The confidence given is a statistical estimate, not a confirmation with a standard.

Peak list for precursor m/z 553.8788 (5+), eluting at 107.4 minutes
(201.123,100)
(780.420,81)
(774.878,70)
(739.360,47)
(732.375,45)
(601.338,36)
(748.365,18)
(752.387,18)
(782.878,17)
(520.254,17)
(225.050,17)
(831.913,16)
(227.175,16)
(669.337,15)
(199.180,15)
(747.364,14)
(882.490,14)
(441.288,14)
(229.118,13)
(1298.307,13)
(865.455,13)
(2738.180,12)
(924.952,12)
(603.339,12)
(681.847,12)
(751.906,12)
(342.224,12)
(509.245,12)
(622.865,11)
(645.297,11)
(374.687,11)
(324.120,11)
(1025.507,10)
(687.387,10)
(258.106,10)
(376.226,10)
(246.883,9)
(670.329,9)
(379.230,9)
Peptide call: DIKPFM(ox)VADALADFSRDEHLMSLK (85%)
Modified residues: oxidation on M6
Elemental formula: C122H193N31O38S2
Calculated monoisotopic mass: 2764.3564 Da
Intensity explained: 39%
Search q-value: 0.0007
Measured neutral mass: 2764.358 Da
Identified fragments: 681.847 -> y11²⁺; 739.360 -> y12²⁺; 774.878 -> y13²⁺; 229.118 -> b2; 601.338 -> b5; 748.365 -> b6; 374.687 -> b6²⁺; 201.123 -> a2; 258.106 -> int(ADA)

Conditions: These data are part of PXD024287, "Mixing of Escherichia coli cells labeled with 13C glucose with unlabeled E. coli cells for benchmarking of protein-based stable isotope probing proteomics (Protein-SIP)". Source organism: Escherichia coli. Conditions of this sample: strain: K-12; material: cell pellet; medium: M9 minimal medium with glucose. Digested with trypsin. Instrument: Q Exactive Plus (fragmentation by HCD).